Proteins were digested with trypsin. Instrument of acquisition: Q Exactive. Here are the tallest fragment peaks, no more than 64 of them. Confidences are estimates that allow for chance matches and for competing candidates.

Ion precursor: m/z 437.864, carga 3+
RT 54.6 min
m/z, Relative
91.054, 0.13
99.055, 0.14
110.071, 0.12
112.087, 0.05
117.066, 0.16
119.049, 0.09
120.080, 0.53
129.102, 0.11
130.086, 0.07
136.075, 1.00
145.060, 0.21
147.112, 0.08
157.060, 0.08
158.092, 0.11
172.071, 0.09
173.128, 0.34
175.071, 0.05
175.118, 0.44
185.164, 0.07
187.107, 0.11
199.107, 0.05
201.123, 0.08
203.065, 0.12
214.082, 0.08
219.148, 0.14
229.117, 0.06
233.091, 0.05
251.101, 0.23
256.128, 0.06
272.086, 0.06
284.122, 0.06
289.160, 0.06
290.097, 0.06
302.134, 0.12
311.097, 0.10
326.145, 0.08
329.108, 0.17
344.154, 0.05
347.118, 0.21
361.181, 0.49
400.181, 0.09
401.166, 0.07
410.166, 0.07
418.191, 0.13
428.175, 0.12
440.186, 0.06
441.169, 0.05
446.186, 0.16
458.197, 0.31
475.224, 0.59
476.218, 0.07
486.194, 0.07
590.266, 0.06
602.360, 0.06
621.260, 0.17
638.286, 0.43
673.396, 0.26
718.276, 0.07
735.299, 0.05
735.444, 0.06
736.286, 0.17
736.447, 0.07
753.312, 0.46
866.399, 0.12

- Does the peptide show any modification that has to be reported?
  No modification to report.

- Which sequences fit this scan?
  #1 GSSDVIDYNGER (99%)

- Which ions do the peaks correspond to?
  R-NH3 immonium 112.087, a2 117.066, Y immonium 136.075, b2 145.060, int(SS-H2O) 157.060, y1-NH3 158.092, int(NG) 172.071, int(SS) 175.071, y1 175.118, int(ID-CO) 201.123, int(SD) 203.065, b3-H2O 214.082, int(ID) 229.117, int(SSD-H2O) 272.086, int(SDV-H2O) 284.122, int(SSD) 290.097, int(SDV) 302.134, b4-H2O 329.108, y3-NH3 344.154, b4 347.118, y3 361.181, a5 418.191, b5-H2O 428.175, b5 446.186, y4-NH3 458.197, y4 475.224, y5-NH3 621.260, y5 638.286, y6-H2O 735.299, y6-NH3 736.286, y6 753.312, y7 866.399

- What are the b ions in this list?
  b2, b4 and b5.

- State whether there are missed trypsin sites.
  The peptide contains none.